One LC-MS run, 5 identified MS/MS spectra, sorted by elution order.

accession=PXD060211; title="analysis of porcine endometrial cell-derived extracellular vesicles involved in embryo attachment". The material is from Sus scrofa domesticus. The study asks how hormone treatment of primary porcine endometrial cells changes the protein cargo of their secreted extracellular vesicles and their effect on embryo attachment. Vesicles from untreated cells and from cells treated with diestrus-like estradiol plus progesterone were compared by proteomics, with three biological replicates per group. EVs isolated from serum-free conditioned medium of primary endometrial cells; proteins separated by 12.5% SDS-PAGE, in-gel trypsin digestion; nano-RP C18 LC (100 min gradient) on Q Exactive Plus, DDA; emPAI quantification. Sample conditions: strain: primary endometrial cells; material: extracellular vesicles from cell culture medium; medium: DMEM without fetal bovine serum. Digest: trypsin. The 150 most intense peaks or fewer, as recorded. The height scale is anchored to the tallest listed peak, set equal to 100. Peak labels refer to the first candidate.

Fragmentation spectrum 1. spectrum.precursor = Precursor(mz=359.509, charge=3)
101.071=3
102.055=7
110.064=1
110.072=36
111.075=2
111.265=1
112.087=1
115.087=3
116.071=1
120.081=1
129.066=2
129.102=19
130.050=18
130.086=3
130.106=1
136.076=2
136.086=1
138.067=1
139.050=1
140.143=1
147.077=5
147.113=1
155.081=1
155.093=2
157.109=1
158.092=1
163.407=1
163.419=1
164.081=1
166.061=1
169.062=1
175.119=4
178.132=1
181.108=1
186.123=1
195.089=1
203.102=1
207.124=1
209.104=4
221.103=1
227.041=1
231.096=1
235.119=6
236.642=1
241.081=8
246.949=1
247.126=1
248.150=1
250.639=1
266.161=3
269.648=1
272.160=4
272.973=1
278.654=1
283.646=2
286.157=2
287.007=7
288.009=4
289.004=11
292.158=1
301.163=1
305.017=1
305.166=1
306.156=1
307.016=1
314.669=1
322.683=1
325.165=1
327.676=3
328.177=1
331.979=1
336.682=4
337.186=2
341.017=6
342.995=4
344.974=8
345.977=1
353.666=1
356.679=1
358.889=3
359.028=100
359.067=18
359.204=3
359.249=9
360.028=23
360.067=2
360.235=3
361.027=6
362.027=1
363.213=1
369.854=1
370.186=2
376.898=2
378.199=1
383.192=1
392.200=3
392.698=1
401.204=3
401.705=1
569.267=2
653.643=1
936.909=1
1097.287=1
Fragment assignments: 101.071 immonium Q; 102.055 immonium E; 110.072 immonium H; 111.075 immonium H iso1; 129.066 y1-H2O+; 130.050 y1-NH3+; 147.077 y1+; 248.150 b2-H2O+; 250.639 b4++; 266.161 b2+; 286.157 b5++; 306.156 int. PHA; 327.676 b6-H2O++; 328.177 b6-H2O++ iso1; 336.682 b6++; 337.186 b6++ iso1; 363.213 b3+; 392.200 b7-H2O++; 392.698 b7-H2O++ iso1; 401.204 b7++; 401.705 b7++ iso1
First choice: HKPHATEEQ, 0.99
Matched intensity: 24% | Order not shown by the fragments: H1-K2

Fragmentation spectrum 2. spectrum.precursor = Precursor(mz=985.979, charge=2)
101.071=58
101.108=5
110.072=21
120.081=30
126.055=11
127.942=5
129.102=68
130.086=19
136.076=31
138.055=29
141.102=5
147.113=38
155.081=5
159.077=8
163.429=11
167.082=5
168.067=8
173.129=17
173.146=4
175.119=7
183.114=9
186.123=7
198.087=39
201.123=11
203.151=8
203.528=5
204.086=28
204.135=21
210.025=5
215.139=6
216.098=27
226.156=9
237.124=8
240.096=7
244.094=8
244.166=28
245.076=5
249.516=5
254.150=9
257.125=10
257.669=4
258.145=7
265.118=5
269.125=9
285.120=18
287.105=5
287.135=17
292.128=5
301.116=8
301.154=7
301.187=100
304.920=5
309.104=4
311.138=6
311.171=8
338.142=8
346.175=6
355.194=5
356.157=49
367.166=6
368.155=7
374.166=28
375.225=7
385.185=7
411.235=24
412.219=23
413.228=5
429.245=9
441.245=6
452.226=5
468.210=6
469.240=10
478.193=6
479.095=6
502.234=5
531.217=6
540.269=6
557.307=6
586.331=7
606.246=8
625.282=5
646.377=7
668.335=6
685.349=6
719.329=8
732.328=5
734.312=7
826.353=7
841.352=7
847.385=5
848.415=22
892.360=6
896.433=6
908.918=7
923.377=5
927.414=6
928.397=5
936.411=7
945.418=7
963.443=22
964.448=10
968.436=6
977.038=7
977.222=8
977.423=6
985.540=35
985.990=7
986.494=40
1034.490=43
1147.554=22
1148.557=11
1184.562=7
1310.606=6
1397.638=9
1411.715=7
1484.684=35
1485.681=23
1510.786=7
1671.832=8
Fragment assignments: 101.071 immonium Q; 101.108 immonium K; 129.102 y1-H2O+; 130.086 y1-NH3+; 136.076 immonium Y; 147.113 y1+; 186.123 y2-H2O+; 198.087 b2-H2O+; 204.135 y2+; 216.098 b2+; 285.120 b3-H2O+; 301.187 y3+; 385.185 int. QQQ; 411.235 y4-H2O+; 412.219 y4-NH3+; 429.245 y4+; 540.269 y5-NH3+; 557.307 y5+; 668.335 y6-NH3+; 685.349 y6+; 848.415 y7+; 1034.490 y8+; 1397.638 b12-NH3+
First choice: SQSISSYLAWYQQQPGK, 0.99
Matched intensity: 38% | Order not shown by the fragments: S1-Q2, S3-A9

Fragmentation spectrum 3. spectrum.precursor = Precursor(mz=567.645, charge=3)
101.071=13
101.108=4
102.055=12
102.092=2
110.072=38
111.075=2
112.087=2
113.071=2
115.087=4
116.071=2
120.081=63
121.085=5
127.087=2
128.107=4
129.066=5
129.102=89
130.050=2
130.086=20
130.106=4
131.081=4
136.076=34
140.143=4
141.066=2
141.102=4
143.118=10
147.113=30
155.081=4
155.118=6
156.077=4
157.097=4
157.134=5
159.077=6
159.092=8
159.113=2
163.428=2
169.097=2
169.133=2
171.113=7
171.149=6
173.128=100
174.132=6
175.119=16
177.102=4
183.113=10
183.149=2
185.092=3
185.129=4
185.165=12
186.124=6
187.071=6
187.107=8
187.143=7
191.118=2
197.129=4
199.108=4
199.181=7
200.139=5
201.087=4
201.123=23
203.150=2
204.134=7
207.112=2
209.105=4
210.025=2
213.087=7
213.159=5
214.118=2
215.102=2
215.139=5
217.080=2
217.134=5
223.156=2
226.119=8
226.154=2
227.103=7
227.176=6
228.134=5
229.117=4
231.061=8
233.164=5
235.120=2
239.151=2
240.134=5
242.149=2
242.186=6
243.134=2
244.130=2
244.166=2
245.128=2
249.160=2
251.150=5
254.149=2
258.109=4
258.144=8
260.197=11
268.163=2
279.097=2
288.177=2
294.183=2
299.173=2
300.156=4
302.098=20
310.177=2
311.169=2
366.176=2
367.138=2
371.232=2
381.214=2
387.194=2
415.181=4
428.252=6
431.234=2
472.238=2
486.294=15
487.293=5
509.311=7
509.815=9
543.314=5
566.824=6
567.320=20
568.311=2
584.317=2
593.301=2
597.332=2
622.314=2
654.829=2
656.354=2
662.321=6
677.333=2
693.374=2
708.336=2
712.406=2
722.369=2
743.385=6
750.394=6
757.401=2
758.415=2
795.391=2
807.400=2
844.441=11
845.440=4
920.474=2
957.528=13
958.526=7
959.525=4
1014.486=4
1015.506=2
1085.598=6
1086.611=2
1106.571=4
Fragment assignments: 101.071 immonium Q; 101.108 immonium K; 102.055 immonium E; 129.102 y1-H2O+; 130.086 y1-NH3+; 130.106 y1-H2O+ iso1; 147.113 y1+; 173.128 a2+; 174.132 a2+ iso1; 183.113 b2-H2O+; 201.123 b2+; 242.186 y2-H2O+; 260.197 y2+; 300.156 int. DAL; 302.098 int. DDA; 371.232 y3-H2O+; 415.181 int. LDDA; 428.252 int. DALK; 472.238 int. LTEQ; 486.294 y4+; 487.293 y4+ iso1; 543.314 y9++; 597.332 y5-NH3+; 656.354 b12++; 743.385 b7+; 750.394 y13++; 844.441 y7+; 845.440 y7+ iso1; 957.528 b9+; 958.526 b9+ iso1; 959.525 b9+ iso2
First choice: SLDDALKLTEQPELK picked at isotope +1, 0.99
Matched intensity: 43% | Order not shown by the fragments: S1-L2, D3-L6, E10-Q11

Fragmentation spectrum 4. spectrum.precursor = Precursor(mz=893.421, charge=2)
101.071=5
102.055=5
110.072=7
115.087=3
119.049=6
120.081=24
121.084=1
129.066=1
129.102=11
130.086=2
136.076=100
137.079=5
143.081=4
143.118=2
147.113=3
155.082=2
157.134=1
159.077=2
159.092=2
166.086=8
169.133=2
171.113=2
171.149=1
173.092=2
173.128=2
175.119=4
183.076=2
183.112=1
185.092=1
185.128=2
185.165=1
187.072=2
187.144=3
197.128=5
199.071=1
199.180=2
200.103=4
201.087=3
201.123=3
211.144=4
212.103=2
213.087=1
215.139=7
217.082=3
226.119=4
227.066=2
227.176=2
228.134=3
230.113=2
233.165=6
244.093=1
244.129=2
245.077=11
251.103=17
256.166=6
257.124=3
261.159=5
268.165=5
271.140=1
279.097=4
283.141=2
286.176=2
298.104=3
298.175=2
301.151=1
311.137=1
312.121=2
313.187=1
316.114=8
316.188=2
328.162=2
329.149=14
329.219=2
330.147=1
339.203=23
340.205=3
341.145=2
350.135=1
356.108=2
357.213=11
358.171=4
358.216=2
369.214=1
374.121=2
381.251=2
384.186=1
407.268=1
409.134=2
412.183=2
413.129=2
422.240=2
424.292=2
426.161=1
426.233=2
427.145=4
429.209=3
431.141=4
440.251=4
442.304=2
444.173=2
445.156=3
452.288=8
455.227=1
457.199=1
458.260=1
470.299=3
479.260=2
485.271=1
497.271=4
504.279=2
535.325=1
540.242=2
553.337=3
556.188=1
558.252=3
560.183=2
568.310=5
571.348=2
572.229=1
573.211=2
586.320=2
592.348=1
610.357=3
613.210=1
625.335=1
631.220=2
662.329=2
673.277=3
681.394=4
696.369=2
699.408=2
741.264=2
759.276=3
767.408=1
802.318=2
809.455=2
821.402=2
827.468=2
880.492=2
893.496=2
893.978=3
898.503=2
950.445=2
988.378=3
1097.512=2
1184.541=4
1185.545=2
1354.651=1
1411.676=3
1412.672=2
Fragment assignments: 101.071 immonium Q; 102.055 immonium E; 115.087 a2+; 120.081 immonium F; 121.084 immonium F iso1; 129.066 int. GA; 136.076 immonium Y; 137.079 immonium Y iso1; 143.081 b2+; 157.134 int. AL-CO; 159.077 int. TG; 166.086 y1+; 173.092 int. AE-CO; 183.076 int. AE-H2O; 185.128 int. AL; 187.072 int. AD; 187.144 int. LT-CO; 197.128 int. LT-H2O; 200.103 int. AQ; 201.087 int. AE; 212.103 int. TGA-H2O; 215.139 int. LT; 217.082 int. ED-CO; 227.066 int. ED-H2O; 230.113 int. TGA; 245.077 int. ED; 251.103 int. DY-CO; 256.166 b3+; 257.124 int. GAQ; 268.165 int. ALT-H2O; 271.140 int. AQA; 279.097 int. DY; 286.176 int. ALT; 298.104 int. AED-H2O; 298.175 int. TIT-H2O; 311.137 y2-H2O+; 316.114 int. AED; 316.188 int. TIT; 328.162 int. GAQA; 329.149 y2+; 329.219 a4+; 339.203 b4-H2O+; 340.205 b4-H2O+ iso1; 350.135 int. ADY; 356.108 int. EDE-H2O; 357.213 b4+; 358.171 int. TGAQ; 358.216 b4+ iso1; 374.121 int. EDE; 426.161 y3-H2O+; 431.141 int. DEAD; 442.304 a5+; 444.173 y3+; 445.156 int. AEDE; 452.288 b5-H2O+; 470.299 b5+; 553.337 b6-H2O+; 571.348 b6+; 610.357 b7-H2O+; 681.394 b8-H2O+; 699.408 b8+; 741.264 y6-H2O+; 759.276 y6+; 809.455 b9-H2O+; 827.468 b9+; 880.492 b10-H2O+; 898.503 b10+
First choice: AALTITGAQAEDEADYF, 0.90
Matched intensity: 66% | Order not shown by the fragments: G7-A8, D12-A14

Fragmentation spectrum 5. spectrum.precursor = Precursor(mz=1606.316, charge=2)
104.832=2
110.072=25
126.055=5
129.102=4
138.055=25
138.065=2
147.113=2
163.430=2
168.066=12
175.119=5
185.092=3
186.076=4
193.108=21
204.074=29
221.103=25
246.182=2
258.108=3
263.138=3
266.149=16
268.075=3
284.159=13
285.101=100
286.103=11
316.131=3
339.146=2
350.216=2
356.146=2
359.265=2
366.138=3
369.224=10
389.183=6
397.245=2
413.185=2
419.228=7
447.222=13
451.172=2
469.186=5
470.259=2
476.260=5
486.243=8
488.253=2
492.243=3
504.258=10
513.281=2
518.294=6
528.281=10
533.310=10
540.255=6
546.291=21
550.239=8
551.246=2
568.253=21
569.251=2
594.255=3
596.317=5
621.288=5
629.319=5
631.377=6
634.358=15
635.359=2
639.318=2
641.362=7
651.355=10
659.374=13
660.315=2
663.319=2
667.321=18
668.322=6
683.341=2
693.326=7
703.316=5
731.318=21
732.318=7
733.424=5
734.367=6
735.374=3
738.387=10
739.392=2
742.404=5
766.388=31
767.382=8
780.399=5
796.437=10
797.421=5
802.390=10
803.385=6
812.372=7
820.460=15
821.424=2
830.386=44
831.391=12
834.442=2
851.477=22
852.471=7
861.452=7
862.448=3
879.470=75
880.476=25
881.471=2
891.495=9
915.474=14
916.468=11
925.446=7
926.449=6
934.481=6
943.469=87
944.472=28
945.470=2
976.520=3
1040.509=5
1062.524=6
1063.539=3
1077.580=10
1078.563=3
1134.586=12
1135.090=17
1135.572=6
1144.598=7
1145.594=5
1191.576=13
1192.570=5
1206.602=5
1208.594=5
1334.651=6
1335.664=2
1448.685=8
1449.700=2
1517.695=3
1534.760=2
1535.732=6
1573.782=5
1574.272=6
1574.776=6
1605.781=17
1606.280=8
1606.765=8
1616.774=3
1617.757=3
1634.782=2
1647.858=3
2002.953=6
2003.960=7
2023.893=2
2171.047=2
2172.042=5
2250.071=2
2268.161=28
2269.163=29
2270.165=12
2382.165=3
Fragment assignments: 110.072 immonium H; 129.102 y1-H2O+; 147.113 y1+; 185.092 int. PS; 221.103 b2-CH4SO+; 246.182 y2+; 258.108 int. QE; 263.138 int. VY; 266.149 int. PPA; 284.159 int. PSV; 285.101 b2+; 286.103 b2+ iso1; 316.131 int. EW; 356.146 int. PEE; 359.265 y3+; 389.183 int. TC[+71.0371]L; 447.222 int. PSVY; 451.172 b4-H2O+; 469.186 b4+; 488.253 int. VTC[+71.0371]L; 492.243 int. PPAPE; 504.258 b5-CH4SO+; 533.310 y4+; 540.255 a5+; 546.291 int. PSVYV; 550.239 b5-H2O+; 551.246 b5-H2O+ iso1; 568.253 b5+; 569.251 b5+ iso1; 621.288 int. PPAPEE; 634.358 y5+; 635.359 y5+ iso1; 659.374 int. PSVYVL; 667.321 b6-CH4SO+; 668.322 b6-CH4SO+ iso1; 731.318 b6+; 732.318 b6+ iso1; 733.424 y6+; 766.388 b7-CH4SO+; 802.390 a7+; 812.372 b7-H2O+; 820.460 y7+; 830.386 b7+; 831.391 b7+ iso1; 879.470 b8-CH4SO+; 880.476 b8-CH4SO+ iso1; 891.495 y8+; 915.474 a8+; 943.469 b8+; 944.472 b8+ iso1; 945.470 b8+ iso2; 976.520 b9-CH4SO+; 1077.580 y9+; 1134.586 y20++; 1135.090 y20++ iso1; 2268.161 y20+; 2269.163 y20+ iso1; 2270.165 y20+ iso2
First choice: HM[+15.9949]PSVYVLPPAPEELSLQEWASVTC[+71.0371]LVK picked at isotope +1, 0.90